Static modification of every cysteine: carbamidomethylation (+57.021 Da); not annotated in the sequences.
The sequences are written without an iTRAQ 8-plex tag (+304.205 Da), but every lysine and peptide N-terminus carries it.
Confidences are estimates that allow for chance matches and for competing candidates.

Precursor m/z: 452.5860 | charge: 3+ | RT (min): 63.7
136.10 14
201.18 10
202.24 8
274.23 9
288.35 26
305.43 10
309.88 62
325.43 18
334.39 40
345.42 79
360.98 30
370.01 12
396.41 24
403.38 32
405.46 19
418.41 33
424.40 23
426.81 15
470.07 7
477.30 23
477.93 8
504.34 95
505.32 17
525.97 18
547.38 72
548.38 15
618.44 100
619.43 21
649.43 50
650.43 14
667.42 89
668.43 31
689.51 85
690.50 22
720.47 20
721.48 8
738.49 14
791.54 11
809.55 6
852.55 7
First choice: LEAAYTDLR
Reliability: confident, 99%
Monoisotopic mass: 1354.7399 Da
Error: -2.8 ppm
Matched intensity: 85%
Bond coverage: 7 of 8
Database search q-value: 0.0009
Measured neutral mass: 1354.736 Da
Residues whose order the peaks leave open: L8-R9
Peak assignments: b3 (618.44) | y4 (504.34) | y5 (667.42) | b4 (689.51) | b4++ (345.42) | b2 (547.38) | b3++ (309.88) | y5++ (334.39) | b1 (418.41) | y3 (403.38) | y5 13C (668.43) | y2 (288.35) | y7-H2O++ (396.41) | b6++ (477.30) | b4 13C (690.50) | b3 13C (619.43) | y6-H2O (720.47) | y7++ (405.46) | y5-H2O++ (325.43) | b7-H2O++ (525.97) | y4 13C (505.32) | b5++ (426.81) | b2 13C (548.38) | imm Y (136.10) | y6 (738.49) | y6++ (370.01) | b2++ (274.23) | b5 (852.55) | y8++ (470.07) | y7 (809.55)

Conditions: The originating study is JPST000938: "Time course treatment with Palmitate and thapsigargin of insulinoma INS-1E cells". The material is from Rattus rattus. Conditions of this sample: material: INS-1E insulinoma cells; strain: INS-1E. Proteolysis: trypsin. Acquisition: CID on LTQ Orbitrap Velos. Fragment tolerance: 0.5 m/z.